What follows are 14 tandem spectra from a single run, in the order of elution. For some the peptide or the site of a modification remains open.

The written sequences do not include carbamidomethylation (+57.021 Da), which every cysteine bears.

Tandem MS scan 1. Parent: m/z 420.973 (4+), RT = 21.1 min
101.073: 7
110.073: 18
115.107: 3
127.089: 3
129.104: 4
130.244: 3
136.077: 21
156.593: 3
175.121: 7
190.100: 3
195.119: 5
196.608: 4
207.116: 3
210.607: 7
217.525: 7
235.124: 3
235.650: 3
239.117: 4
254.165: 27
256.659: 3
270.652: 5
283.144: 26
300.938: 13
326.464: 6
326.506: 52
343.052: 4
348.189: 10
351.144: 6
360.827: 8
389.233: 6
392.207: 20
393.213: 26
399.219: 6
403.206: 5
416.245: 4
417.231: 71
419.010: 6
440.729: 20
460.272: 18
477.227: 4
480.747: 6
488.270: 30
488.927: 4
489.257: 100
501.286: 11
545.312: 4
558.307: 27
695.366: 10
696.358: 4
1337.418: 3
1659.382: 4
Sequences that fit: unknown
Measured neutral mass: 1679.863 Da

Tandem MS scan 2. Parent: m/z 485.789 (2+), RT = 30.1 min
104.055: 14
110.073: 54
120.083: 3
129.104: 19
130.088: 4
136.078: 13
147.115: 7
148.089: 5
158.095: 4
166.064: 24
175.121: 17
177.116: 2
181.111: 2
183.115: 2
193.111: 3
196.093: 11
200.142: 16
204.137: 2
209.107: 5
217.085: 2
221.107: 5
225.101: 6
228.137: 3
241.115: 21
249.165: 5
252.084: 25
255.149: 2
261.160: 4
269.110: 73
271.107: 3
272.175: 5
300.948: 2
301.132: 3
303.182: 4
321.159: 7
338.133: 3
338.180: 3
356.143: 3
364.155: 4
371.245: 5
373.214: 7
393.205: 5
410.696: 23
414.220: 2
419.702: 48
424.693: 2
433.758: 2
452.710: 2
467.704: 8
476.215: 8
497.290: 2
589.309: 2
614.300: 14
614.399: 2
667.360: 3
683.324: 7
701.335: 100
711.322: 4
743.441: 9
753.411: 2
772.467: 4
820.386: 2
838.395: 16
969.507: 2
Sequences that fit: no reliable match
Measured neutral mass: 969.563 Da

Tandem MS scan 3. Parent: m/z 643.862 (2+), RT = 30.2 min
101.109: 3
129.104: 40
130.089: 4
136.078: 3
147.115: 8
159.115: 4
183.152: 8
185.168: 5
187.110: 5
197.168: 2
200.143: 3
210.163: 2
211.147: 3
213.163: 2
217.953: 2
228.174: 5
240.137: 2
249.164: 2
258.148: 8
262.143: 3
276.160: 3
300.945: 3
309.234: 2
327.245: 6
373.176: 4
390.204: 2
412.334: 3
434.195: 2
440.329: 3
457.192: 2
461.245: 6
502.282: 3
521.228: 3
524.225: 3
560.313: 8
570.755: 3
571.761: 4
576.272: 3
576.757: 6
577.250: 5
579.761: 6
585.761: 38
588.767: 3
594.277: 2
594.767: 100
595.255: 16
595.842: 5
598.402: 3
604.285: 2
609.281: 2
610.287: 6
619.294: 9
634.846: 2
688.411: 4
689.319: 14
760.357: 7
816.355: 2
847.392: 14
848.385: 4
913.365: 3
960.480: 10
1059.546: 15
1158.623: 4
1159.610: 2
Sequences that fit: no confident match
Measured neutral mass: 1285.709 Da

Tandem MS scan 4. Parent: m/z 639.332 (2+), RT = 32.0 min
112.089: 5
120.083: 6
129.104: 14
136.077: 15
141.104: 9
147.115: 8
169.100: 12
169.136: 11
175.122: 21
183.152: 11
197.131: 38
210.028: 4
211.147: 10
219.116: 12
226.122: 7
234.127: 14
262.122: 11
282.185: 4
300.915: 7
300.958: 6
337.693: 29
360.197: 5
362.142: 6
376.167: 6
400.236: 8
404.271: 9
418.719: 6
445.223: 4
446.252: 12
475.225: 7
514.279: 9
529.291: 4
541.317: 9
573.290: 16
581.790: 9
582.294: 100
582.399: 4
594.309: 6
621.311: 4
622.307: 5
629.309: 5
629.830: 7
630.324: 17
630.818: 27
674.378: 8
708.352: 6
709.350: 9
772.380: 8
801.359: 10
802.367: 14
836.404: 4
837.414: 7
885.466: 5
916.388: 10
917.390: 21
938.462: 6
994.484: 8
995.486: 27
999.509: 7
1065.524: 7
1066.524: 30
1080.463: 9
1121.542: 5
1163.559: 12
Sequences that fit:
#1 NFNLDQTNRR, moderate, 80%
Measured neutral mass: 1276.649 Da
Annotated peaks: Imm-R-NH3 at 112.089, Imm-F at 120.083, y1 at 175.122, a2 at 234.127, b2 at 262.122, y5++ at 337.693, b3 at 376.167, y4-NH3 at 529.291, p-H2O++ at 630.324, p-NH3++ at 630.818, y5 at 674.378, y6-NH3 at 772.380, y7-NH3 at 885.466, y8-NH3 at 999.509
Probable second peptide in the scan: IPAGTQNGTNFR, charge 2, m/z 638.34; its peaks: b2 at 211.147, b3 at 282.185, y5 at 594.309, y6 at 708.352, y9 at 994.484, y10 at 1065.524

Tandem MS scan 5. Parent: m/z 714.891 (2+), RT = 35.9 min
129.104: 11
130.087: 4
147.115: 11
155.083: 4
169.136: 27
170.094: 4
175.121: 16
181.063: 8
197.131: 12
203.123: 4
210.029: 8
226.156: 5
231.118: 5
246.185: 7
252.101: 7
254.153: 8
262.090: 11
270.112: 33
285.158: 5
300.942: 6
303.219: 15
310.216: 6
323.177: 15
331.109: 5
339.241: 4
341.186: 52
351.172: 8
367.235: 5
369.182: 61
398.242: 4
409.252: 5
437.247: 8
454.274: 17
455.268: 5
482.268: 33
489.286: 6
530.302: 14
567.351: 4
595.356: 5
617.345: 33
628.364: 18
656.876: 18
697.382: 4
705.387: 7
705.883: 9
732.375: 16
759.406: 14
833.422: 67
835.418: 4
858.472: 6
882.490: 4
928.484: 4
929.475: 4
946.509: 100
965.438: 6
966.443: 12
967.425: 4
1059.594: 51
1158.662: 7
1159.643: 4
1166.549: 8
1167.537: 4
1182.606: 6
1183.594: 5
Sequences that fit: no reliable match
Measured neutral mass: 1427.767 Da

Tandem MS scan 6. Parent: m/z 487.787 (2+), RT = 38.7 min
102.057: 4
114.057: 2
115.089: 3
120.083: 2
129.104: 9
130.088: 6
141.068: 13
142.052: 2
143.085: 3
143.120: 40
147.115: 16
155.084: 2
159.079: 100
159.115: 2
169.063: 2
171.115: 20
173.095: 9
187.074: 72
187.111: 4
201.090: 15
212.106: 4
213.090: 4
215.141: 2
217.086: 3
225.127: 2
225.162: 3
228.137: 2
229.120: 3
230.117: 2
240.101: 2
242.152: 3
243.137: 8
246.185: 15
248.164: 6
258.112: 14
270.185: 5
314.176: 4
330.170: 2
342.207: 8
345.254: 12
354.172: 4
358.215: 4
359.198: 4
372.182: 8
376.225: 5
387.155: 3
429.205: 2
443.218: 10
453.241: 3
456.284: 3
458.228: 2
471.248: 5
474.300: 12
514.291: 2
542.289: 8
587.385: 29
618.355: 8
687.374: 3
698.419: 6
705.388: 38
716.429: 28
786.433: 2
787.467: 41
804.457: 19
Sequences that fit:
#1 GLVSEIQTK, strong, 90%
Modified residues: none
Cleavages seen: 6 of 8
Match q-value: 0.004
Measured neutral mass: 973.559 Da
Annotated peaks: Imm-E at 102.057, y1-H2O at 129.104, y1-NH3 at 130.088, a2 at 143.120, y1 at 147.115, b2 at 171.115, y2 at 248.164, b3 at 270.185, internal SEI at 330.170, y3-H2O at 358.215, y3-NH3 at 359.198, y3 at 376.225, internal SEIQ at 458.228, y5 at 618.355, y6-H2O at 687.374, y6 at 705.388, y7 at 804.457
Probable second peptide in the scan: DAAEIEVVK, charge 2, m/z 487.27; its peaks: b2 at 187.074, y2 at 246.185, b3 at 258.112, y3 at 345.254, b4 at 387.155, y4 at 474.300, y5 at 587.385, y6 at 716.429, y7 at 787.467

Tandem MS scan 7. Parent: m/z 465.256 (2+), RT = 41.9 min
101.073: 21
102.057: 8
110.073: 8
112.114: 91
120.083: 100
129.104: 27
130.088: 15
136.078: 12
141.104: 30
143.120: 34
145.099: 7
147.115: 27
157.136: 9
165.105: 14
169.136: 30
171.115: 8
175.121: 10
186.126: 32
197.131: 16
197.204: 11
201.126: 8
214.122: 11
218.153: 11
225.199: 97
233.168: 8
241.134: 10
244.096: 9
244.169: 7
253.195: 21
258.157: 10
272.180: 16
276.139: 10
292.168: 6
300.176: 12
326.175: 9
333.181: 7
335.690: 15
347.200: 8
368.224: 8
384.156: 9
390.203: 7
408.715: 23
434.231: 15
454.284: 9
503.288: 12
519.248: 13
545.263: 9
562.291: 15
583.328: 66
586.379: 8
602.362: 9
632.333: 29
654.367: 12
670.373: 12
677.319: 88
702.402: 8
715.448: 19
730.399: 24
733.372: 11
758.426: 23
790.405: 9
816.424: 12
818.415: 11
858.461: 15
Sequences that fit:
#1 VPETIQDK, moderate, 70%
#2 VPTEIDQK, very weak, 10%
More than one sequence is compatible with the scan.
Measured neutral mass: 928.497 Da
Annotated peaks (first sequence): Imm-Q at 101.073, Imm-E at 102.057, y1-H2O at 129.104, y1-NH3 at 130.088, y1 at 147.115, a2 at 169.136, b2 at 197.131, b3 at 326.175, y3 at 390.203, y4 at 503.288
Probable second peptide in the scan: IWIADDAK, charge 2, m/z 466.25; its peaks: y2 at 218.153, b2 at 300.176, y3 at 333.181, y5 at 519.248, y6 at 632.333, y7 at 818.415

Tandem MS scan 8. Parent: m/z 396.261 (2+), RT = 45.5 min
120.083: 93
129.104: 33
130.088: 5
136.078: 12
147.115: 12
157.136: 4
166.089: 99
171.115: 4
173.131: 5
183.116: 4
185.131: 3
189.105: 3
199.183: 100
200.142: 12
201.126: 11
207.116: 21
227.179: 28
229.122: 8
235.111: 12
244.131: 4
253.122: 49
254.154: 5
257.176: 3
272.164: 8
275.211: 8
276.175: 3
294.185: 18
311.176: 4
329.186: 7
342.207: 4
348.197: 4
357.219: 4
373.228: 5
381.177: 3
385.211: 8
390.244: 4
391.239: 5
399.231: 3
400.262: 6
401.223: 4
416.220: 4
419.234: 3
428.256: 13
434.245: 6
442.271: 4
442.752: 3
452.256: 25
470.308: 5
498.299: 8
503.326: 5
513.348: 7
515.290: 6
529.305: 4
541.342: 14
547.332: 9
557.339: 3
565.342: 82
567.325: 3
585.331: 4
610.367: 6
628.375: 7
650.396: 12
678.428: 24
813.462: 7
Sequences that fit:
#1 IIIGTFK, strong, 85%
Modified residues: none
Cleavages seen: 5 of 6
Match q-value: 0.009
Measured neutral mass: 790.507 Da
Annotated peaks: Imm-F at 120.083, y1-H2O at 129.104, y1-NH3 at 130.088, y1 at 147.115, internal IG at 171.115, a2 at 199.183, b2 at 227.179, internal IGT-H2O at 254.154, internal IGT at 272.164, y2-H2O at 276.175, y2 at 294.185, internal IGTF at 419.234, y4-H2O at 434.245, y4 at 452.256, y5-H2O at 547.332, y5 at 565.342, y6 at 678.428
Probable second peptide in the scan: AKEVLSF, charge 2, m/z 397.23; its peaks: y1 at 166.089, b2 at 200.142, y2 at 253.122, b3 at 329.186, b4 at 428.256, b5 at 541.342, b6 at 628.375

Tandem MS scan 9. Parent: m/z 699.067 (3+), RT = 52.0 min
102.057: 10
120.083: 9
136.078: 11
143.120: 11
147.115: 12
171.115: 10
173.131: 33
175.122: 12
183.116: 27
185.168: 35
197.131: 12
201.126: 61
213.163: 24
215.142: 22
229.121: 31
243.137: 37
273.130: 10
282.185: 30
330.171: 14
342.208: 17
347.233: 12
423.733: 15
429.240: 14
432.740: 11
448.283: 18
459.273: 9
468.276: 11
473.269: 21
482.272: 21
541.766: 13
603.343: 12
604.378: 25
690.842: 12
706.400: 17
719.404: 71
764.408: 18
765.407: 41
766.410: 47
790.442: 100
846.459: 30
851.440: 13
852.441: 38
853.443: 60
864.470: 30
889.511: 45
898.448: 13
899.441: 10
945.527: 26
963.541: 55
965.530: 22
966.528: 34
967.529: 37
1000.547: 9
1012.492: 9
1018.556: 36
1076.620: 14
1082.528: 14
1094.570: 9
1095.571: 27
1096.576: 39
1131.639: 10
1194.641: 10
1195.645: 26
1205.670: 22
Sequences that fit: unidentified
Measured neutral mass: 2094.179 Da

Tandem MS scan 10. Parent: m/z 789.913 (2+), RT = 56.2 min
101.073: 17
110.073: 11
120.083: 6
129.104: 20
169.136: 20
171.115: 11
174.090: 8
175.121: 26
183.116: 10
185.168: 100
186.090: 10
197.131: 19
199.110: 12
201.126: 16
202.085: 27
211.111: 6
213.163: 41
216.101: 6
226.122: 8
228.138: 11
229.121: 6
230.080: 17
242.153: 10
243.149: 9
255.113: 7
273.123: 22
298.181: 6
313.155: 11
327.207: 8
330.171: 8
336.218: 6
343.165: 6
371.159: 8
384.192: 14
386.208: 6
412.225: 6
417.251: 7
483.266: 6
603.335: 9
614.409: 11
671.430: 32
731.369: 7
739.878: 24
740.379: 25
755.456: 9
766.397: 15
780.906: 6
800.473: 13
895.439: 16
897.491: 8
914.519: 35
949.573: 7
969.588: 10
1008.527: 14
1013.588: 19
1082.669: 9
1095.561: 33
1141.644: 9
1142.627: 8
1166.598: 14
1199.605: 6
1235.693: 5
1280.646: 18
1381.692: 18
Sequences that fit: unassigned
Measured neutral mass: 1577.811 Da

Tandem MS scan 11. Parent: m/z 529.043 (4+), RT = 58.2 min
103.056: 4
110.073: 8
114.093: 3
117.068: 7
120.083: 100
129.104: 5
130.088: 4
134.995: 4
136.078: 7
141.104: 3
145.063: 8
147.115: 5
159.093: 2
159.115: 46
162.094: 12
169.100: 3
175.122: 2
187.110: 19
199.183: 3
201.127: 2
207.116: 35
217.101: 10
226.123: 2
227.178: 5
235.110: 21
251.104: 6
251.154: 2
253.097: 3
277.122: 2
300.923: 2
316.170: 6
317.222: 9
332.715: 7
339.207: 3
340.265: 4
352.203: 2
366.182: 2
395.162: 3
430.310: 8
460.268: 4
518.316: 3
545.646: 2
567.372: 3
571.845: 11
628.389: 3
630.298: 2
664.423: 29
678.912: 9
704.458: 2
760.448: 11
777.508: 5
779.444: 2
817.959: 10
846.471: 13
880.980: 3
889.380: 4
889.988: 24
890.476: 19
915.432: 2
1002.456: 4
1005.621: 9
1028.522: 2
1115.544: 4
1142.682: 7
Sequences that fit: not identified
Measured neutral mass: 2112.143 Da

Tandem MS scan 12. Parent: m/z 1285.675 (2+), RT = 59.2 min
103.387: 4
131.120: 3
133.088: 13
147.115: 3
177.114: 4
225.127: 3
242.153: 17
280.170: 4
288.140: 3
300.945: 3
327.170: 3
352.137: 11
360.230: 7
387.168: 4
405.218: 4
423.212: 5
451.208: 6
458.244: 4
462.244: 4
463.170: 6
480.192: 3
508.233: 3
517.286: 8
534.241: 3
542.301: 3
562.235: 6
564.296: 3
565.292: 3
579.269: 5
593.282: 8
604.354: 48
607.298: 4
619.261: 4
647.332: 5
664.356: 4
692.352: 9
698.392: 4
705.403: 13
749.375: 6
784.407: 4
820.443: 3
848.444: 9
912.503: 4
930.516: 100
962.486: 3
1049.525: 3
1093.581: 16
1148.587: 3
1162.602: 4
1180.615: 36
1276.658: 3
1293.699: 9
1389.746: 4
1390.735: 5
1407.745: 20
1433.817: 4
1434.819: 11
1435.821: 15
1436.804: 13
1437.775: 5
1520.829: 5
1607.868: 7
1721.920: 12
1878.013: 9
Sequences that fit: unidentified
Measured neutral mass: 2569.335 Da

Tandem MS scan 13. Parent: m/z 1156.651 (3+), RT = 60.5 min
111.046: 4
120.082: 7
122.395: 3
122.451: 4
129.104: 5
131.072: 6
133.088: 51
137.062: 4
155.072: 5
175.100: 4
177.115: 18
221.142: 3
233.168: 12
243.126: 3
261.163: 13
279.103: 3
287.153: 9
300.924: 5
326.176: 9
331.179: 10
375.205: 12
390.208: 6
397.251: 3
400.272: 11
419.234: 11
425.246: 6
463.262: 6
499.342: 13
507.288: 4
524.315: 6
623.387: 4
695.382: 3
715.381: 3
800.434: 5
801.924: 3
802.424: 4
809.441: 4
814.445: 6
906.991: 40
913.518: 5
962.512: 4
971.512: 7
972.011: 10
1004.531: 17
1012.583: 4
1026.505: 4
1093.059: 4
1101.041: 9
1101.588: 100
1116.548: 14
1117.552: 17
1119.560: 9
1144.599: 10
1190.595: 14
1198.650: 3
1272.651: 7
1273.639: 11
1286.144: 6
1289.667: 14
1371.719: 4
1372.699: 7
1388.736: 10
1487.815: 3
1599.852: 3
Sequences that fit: unidentified
Measured neutral mass: 3466.931 Da

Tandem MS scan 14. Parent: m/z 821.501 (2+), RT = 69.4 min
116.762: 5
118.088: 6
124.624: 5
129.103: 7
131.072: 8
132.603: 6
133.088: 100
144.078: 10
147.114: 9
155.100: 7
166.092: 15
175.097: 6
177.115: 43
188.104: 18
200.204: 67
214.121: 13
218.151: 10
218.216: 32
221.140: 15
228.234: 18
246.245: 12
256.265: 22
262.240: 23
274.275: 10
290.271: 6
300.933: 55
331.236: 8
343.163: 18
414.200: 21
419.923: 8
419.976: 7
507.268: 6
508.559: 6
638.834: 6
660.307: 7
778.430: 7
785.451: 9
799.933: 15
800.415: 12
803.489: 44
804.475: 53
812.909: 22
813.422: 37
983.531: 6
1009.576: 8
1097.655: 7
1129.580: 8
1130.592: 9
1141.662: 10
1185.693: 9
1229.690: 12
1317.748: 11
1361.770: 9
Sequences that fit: unknown
Measured neutral mass: 1640.987 Da

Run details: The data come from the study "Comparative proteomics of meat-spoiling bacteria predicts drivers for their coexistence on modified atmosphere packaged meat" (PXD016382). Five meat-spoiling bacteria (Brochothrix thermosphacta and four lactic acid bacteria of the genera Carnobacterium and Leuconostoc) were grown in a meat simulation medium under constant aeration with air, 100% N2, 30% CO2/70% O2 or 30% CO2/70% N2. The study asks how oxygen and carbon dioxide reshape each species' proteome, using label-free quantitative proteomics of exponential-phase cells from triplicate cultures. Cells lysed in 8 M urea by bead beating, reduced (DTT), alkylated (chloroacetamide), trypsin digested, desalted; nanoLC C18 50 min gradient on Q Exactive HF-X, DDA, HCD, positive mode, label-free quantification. Experimental condition: material: bacterial cells; medium: meat simulation medium; time: exponential growth phase. Proteins were digested with trypsin. Precursors were fragmented using HCD; instrument: Q Exactive HF-X.